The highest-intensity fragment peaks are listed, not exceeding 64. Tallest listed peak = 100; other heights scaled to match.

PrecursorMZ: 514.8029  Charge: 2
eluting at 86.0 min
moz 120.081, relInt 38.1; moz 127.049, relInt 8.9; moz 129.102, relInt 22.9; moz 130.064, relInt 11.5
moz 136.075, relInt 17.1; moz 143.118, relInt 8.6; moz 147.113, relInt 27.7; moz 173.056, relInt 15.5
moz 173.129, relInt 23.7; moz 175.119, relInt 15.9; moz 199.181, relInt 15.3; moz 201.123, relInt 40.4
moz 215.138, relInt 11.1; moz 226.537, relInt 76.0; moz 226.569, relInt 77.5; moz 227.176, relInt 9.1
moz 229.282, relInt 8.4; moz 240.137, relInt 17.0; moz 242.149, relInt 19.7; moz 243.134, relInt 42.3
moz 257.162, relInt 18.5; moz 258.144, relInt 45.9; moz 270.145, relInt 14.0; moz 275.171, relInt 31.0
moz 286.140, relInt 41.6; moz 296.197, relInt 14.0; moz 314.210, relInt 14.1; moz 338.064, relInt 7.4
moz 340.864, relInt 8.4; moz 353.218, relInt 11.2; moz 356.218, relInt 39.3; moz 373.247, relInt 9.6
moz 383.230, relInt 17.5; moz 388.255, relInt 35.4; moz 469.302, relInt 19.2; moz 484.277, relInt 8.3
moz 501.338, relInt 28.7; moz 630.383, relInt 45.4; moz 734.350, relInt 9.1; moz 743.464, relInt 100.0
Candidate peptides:
1. DGILEILQK (0.99)
Theoretical neutral mass: 1027.5914 Da
Intensity explained: 47%
Bonds covered: 7 of 8
Organism: Fervidobacterium changbaicum
Measured neutral mass: 1027.591 Da
Residues whose order the peaks leave open: D1-G2
Peaks accounted for: 129.102 -> y1-H2O | 147.113 -> y1 | 173.056 -> b2 | 257.162 -> y2-H2O | 258.144 -> a3 | 275.171 -> y2 | 286.140 -> b3 | 356.218 -> internal ILE | 388.255 -> y3 | 469.302 -> internal ILEI | 484.277 -> internal EILQ | 501.338 -> y4 | 630.383 -> y5 | 743.464 -> y6

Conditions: The origin of the sample is Fervidobacterium changbaicum. Sample conditions: strain: CBS-1; genome: CP026721. Peptides were generated by digestion with trypsin. Mass spectrometer: Orbitrap Exploris 480.